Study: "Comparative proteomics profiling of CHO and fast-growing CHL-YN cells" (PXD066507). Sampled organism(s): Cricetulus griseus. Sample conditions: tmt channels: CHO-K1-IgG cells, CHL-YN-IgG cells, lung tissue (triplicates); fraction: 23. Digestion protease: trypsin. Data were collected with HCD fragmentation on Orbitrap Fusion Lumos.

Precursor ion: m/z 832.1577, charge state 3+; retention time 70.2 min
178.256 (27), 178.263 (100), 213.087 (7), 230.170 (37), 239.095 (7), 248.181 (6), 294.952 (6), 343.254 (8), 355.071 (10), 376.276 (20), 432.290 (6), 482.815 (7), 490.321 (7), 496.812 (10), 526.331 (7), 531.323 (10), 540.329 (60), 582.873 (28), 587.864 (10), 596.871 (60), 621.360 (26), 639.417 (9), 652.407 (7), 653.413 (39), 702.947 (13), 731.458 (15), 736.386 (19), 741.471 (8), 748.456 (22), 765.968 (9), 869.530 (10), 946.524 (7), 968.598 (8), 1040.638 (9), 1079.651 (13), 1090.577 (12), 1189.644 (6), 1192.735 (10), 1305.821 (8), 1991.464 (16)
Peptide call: [TMT6plex]-K[TMT6plex]LYESLLVGSLPDMNK[TMT6plex] [0.99]
Mods: a TMT 6/10/11-plex tag on the N-terminus, a TMT 6/10/11-plex tag on K1 and a TMT 6/10/11-plex tag on K16
Elemental formula: C105[13C]12H195N22[15N]3O31S
Mass error: +1.1 ppm
Share of listed intensity explained: 58%
Stretches of unproven order: K1-Y3, L11-P12
Peak labels: 540.33 -> b5²⁺, 596.87 -> b6²⁺, 653.41 -> b7²⁺, 230.17 -> tag ion, 621.36 -> y3, 376.28 -> y1, 736.39 -> y4, 731.46 -> b9²⁺, 702.95 -> b8²⁺, 1079.65 -> b5, 1090.58 -> y8, 496.81 -> b4²⁺, 531.32 -> b5-H2O²⁺, 1192.74 -> b6, 587.86 -> b6-H2O²⁺, 765.97 -> b10-H2O²⁺, 1305.82 -> b7, 946.52 -> y6, 213.09 -> int PD, 490.32 -> y2, 1189.64 -> y9, 432.29 -> b3²⁺